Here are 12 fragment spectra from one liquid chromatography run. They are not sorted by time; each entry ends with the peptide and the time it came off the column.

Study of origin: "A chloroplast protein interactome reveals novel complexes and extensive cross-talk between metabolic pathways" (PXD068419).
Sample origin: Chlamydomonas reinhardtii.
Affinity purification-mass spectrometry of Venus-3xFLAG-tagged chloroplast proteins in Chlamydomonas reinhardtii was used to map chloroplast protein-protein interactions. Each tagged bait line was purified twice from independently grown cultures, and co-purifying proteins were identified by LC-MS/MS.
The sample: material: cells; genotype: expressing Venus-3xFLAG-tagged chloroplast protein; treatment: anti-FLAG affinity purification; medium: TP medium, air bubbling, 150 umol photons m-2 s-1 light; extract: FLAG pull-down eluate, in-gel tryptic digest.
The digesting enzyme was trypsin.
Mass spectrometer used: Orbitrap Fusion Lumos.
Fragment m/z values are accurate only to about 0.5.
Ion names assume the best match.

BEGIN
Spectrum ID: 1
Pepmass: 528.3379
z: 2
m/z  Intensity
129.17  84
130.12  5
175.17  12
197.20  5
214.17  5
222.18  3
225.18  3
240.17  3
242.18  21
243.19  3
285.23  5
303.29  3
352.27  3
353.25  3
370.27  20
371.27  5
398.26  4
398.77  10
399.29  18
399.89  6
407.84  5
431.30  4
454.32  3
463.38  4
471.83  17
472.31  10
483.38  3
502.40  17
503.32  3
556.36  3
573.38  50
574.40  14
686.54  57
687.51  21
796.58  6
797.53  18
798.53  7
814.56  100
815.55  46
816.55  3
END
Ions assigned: 175.17 y1 +R, 303.29 y2 +K, 431.30 y3 +Q, 502.40 y4 +A, 573.38 y5 +A, 686.54 y6 +I, 814.56 y7 +Q, 407.84 y7 2+, 471.83 y8 2+ +K, 242.18 b2 +LK, 370.27 b3 +Q, 483.38 b4 +I, 285.23 y2-H2O, 556.36 y5-NH3, 796.58 y7-H2O, 797.53 y7-NH3, 225.18 b2-NH3, 352.27 b3-H2O, 214.17 a2, 371.27 b3 M+1, 503.32 y4 M+1, 574.40 y5 M+1, 687.51 y6 M+1, 798.53 y7-NH3 M+1, 815.55 y7 M+1
Peptide call: LKQIAAQKR - 0.99
Eluted at 20.8 min

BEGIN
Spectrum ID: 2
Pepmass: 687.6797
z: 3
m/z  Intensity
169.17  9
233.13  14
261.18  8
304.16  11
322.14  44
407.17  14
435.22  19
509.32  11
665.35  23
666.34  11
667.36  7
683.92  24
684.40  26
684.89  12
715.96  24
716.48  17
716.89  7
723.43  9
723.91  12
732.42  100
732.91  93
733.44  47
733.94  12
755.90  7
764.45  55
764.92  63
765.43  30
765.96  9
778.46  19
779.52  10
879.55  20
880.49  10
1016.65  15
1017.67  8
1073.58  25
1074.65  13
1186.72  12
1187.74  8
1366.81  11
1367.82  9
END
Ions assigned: 509.32 y4, 665.35 y6 +GV, 778.46 y7 +I, 879.55 y8 +T, 1016.65 y9 +H, 1073.58 y10 +G, 1186.72 y11 +I, 715.96 y13 2+ +PM(ox), 764.45 y14 2+ +P, 322.14 b3 +SSM(ox), 435.22 b4 +I, 304.16 b3-H2O, 407.17 a4, 666.34 y6 M+1, 779.52 y7 M+1, 880.49 y8 M+1, 1017.67 y9 M+1, 1074.65 y10 M+1, 1187.74 y11 M+1
Peptide call: SSM(ox)IVPPM(ox)IGHTIGVYNGR - 0.99
Eluted at 28.0 min

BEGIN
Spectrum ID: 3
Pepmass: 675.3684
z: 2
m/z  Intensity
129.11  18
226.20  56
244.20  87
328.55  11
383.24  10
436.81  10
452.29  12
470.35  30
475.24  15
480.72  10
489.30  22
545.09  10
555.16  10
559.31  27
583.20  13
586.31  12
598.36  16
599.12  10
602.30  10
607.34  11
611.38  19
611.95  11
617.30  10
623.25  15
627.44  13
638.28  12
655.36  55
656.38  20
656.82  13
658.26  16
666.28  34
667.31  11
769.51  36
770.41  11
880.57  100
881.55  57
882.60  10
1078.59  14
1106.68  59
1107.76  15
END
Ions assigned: 244.20 y2 +PK, 598.36 y5 +KPE, 880.57 y8 +GQP, 655.36 b7, 1106.68 b11, 129.11 y1-H2O, 226.20 y2-H2O, 638.28 b7-NH3, 627.44 a7, 452.29 b5-H2O or y4-H2O, 470.35 y4 or b5, 666.28 precursor-H2O 2+, 656.38 b7 M+1, 881.55 y8 M+1, 1107.76 b11 M+1
Peptide call: AQRGGGQPKPEPK - 0.99
Eluted at 19.9 min

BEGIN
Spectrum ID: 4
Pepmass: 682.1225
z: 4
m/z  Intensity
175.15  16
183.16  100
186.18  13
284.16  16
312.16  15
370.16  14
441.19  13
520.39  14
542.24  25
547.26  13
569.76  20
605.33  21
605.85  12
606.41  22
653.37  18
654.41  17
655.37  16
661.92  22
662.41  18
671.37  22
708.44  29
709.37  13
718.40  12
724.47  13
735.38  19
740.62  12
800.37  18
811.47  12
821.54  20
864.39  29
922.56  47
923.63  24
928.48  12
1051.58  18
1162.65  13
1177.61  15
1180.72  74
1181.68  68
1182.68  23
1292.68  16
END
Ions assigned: 175.15 y1 +R, 606.41 y5, 735.38 y6 +E, 864.39 y7 +E, 1177.61 y10 +GQQ, 186.18 b3 2+ +IKE, 740.62 b6 +KQI, 811.47 b7 +A, 520.39 b9 2+ +NN, 569.76 b10 2+ +V, 605.33 b11 2+ +A, 661.92 b12 2+ +I, 441.19 y4-H2O, 922.56 b17-H2O 2+, 1051.58 b19-H2O 2+, 718.40 b13 2+ or y6-NH3
Peptide call: IKEKQIANNVAIIIGQQEEM(ox)NAVR - 0.99
Eluted at 28.6 min

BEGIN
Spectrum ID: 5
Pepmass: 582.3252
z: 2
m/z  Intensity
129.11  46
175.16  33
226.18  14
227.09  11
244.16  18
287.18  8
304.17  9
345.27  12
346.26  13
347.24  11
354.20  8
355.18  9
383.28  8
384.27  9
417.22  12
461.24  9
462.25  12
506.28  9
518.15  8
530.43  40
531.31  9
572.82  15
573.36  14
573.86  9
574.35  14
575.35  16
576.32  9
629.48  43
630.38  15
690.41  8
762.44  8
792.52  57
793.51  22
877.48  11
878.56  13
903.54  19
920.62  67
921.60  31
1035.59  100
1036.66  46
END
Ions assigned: 175.16 y1 +R, 304.17 y2 +E, 417.22 y3 +L, 530.43 y4 +L, 629.48 y5 +V, 792.52 y6 +Y, 920.62 y7 +Q, 1035.59 y8 +D, 244.16 b2 +KD, 287.18 y2-NH3, 903.54 y7-NH3, 226.18 b2-H2O, 354.20 b3-H2O, 355.18 b3-NH3, 573.36 precursor-H2O 2+, 531.31 y4 M+1, 630.38 y5 M+1, 793.51 y6 M+1, 921.60 y7 M+1, 1036.66 y8 M+1
Peptide call: KDQYVLLER - 0.99
Eluted at 25.1 min

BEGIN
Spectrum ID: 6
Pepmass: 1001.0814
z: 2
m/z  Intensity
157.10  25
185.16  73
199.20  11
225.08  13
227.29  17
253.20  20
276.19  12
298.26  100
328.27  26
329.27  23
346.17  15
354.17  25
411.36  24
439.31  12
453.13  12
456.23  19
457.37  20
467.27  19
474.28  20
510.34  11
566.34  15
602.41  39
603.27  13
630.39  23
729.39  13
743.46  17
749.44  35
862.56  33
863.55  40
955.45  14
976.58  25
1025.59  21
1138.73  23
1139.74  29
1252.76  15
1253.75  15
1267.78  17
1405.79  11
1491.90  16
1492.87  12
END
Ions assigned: 346.17 y3 +QAK, 474.28 y4 +Q, 602.41 y5 +K, 749.44 y6 +F, 862.56 y7 +L, 1025.59 y8 +Y, 1138.73 y9 +L, 1267.78 y10 +E, 1491.90 y12 +SH, 185.16 b2 +AL, 298.26 b3 +L, 411.36 b4 +L, 510.34 b5 +V, 863.55 b8 +SHE, 976.58 b9 +L, 1139.74 b10 +Y, 1252.76 b11 +L, 328.27 y3-H2O, 456.23 y4-H2O, 457.37 y4-NH3, 157.10 a2, 603.27 y5 M+1, 1492.87 y12 M+1
Peptide call: ALLLVSHELYLFKQQAK - 0.99
Eluted at 30.5 min

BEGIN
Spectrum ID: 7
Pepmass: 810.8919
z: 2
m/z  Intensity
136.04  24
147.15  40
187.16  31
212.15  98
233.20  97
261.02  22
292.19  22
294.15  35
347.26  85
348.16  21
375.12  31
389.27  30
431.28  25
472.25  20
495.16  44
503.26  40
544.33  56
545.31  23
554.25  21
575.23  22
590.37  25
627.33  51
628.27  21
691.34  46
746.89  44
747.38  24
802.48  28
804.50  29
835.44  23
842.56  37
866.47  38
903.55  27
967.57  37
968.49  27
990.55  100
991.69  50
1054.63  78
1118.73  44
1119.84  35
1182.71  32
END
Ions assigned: 147.15 y1 +K, 294.15 y2 +M(ox), 495.16 y5 +GGS, 1118.73 y10, 212.15 b3 +GGP, 375.12 b4 +Y, 503.26 b5 +K, 590.37 b6 +S, 866.47 b8 +YI, 136.04 immonium Y, 1119.84 y10 M+1
Peptide call: GGPYKSYIM(ox)LGGSM(ox)K - 0.99
Eluted at 25.0 min

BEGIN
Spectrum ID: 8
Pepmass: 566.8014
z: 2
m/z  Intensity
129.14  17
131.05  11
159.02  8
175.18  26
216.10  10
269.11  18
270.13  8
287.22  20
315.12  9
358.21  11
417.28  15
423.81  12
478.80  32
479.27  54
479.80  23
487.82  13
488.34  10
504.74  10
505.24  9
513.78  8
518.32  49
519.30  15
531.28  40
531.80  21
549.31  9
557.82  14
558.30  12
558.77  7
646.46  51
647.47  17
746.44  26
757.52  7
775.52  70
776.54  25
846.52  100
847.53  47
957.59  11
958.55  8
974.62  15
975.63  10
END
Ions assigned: 175.18 y1 +R, 417.28 y3 +LE, 518.32 y4 +T, 646.46 y5 +K, 775.52 y6 +E, 846.52 y7 +A, 423.81 y7 2+, 974.62 y8 +Q, 487.82 y8 2+, 531.28 y9 2+ +S, 159.02 b2 +AS, 287.22 b3 +Q, 358.21 b4 +A, 958.55 b9, 757.52 y6-H2O, 957.59 y8-NH3, 478.80 y8-H2O 2+, 269.11 b3-H2O, 131.05 a2, 557.82 precursor-H2O 2+, 519.30 y4 M+1, 647.47 y5 M+1, 776.54 y6 M+1, 847.53 y7 M+1, 975.63 y8 M+1
Peptide call: ASQAEKTLER - 0.99
Eluted at 21.4 min

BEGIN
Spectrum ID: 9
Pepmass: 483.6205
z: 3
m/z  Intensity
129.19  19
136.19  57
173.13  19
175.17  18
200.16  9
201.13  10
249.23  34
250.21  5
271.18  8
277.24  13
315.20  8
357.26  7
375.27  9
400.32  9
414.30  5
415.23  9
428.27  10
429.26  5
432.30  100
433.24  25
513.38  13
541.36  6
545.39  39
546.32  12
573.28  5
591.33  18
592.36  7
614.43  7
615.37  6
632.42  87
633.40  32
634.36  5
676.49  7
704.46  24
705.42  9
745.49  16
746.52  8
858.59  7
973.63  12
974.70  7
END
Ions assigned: 175.17 y1 +R, 375.27 y3 +SL, 432.30 y4 +G, 545.39 y5 +L, 632.42 y6 +S, 745.49 y7 +L, 858.59 y8 +I, 973.63 y9 +D, 277.24 b2 +YL, 591.33 b5 +AKD, 704.46 b6 +I, 271.18 y2-NH3, 357.26 y3-H2O, 414.30 y4-H2O, 415.23 y4-NH3, 614.43 y6-H2O, 573.28 b5-H2O, 400.32 b7-H2O 2+, 249.23 a2, 136.19 immonium Y, 433.24 y4 M+1, 546.32 y5 M+1, 592.36 b5 M+1, 633.40 y6 M+1, 705.42 b6 M+1, 746.52 y7 M+1, 974.70 y9 M+1
Peptide call: YLAKDILSLGSLR - 0.99
Eluted at 30.5 min

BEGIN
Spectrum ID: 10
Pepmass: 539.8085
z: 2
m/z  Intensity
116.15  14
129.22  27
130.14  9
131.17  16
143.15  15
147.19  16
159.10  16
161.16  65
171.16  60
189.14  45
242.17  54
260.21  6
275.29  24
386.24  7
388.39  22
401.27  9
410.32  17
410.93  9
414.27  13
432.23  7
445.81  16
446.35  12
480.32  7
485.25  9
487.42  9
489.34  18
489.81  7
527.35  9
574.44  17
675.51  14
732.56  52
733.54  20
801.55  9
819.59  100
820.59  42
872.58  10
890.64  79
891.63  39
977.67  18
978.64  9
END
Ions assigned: 147.19 y1 +K, 275.29 y2 +K, 388.39 y3 +L, 487.42 y4 +V, 574.44 y5 +S, 675.51 y6 +T, 732.56 y7 +G, 819.59 y8 +S, 410.32 y8 2+, 890.64 y9 +A, 445.81 y9 2+, 977.67 y10 +S, 489.34 y10 2+, 189.14 b2 +TS, 260.21 b3 +A, 129.22 y1-H2O, 801.55 y8-H2O, 872.58 y9-H2O, 480.32 y10-H2O 2+, 171.16 b2-H2O, 242.17 b3-H2O, 386.24 b5-H2O, 161.16 a2, 733.54 y7 M+1, 820.59 y8 M+1, 891.63 y9 M+1, 978.64 y10 M+1
Peptide call: TSASGTSVLKK - 0.99
Eluted at 21.5 min

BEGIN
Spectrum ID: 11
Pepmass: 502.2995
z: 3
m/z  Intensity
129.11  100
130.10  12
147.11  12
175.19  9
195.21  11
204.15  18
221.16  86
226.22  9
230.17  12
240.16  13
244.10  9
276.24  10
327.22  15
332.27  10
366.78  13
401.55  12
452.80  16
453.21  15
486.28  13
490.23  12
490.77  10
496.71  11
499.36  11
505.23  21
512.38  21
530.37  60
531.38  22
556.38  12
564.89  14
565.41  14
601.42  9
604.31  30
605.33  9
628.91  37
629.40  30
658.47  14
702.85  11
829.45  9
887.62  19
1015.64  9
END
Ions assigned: 147.11 y1 +K, 204.15 y2 +G, 332.27 y3 +K, 530.37 y5 +PT, 658.47 y6 +K, 887.62 y8 +TQ, 1015.64 y9 +Q, 564.89 y10 2+ +I, 628.91 y11 2+ +K, 702.85 y12 2+ +F, 490.23 b4, 129.11 y1-H2O, 512.38 y5-H2O, 499.36 y9-H2O 2+, 601.42 b5-NH3, 829.45 b7-H2O, 221.16 a2, 496.71 precursor-H2O 3+, 531.38 y5 M+1
Peptide call: TFKIQTQKPTKGK - 0.99
Eluted at 21.6 min

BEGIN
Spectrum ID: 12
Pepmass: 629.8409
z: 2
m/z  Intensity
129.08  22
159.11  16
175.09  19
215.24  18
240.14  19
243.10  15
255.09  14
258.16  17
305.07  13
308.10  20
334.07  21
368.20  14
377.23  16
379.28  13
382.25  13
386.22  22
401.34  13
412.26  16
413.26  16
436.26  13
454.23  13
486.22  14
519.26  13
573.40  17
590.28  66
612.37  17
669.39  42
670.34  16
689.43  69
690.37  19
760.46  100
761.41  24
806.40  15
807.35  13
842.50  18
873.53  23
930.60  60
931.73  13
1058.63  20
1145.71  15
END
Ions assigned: 175.09 y1 +R, 519.26 y4 +TNE, 590.28 y5 +A, 689.43 y6 +V, 760.46 y7 +A, 873.53 y8 +L, 930.60 y9 +G, 1058.63 y11 +GA, 1145.71 y12 +S, 258.16 b3 +LSG, 386.22 b5 +AG, 669.39 b8 +LAV, 240.14 b3-H2O, 368.20 b5-H2O, 670.34 b8 M+1, 690.37 y6 M+1, 761.41 y7 M+1, 931.73 y9 M+1
Peptide call: LSGAGLAVATNER - 0.99
Eluted at 25.0 min